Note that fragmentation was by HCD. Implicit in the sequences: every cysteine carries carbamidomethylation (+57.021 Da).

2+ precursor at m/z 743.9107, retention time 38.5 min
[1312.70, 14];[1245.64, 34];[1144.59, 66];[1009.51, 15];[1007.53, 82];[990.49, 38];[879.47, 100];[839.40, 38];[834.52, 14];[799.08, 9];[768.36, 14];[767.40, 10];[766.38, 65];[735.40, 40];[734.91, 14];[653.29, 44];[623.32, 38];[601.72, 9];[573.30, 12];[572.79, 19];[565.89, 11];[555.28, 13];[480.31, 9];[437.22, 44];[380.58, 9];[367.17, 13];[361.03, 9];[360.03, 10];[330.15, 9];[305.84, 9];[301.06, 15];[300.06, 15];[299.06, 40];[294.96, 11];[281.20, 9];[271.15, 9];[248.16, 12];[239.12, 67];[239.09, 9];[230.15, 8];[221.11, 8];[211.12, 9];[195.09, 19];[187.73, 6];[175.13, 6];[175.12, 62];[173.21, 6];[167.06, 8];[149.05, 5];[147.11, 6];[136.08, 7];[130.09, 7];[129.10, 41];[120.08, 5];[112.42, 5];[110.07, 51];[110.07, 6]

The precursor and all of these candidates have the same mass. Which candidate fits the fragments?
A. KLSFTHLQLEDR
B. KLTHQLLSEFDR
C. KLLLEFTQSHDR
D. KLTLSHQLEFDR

Choose B, KLTHQLLSEFDR. The number of matched b and y ions is 4 for A, 12 for B, 4 for C and 7 for D.

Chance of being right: 0.99
Assignments: H immonium at 110.07; F immonium at 120.08; y1 at 175.12; int. TH-28 at 211.12; int. TH-18 at 221.11; int. TH at 239.12; int. THQ at 367.17; y3 at 437.22; y9^2+ at 572.79; y10^2+ at 623.32; y5 at 653.29; p-18^2+ at 734.91; p-17^2+ at 735.40; y6 at 766.38; b7 at 834.52; y7 at 879.47; y8-17 at 990.49; y8 at 1007.53; y9 at 1144.59; y10 at 1245.64; b11 at 1312.70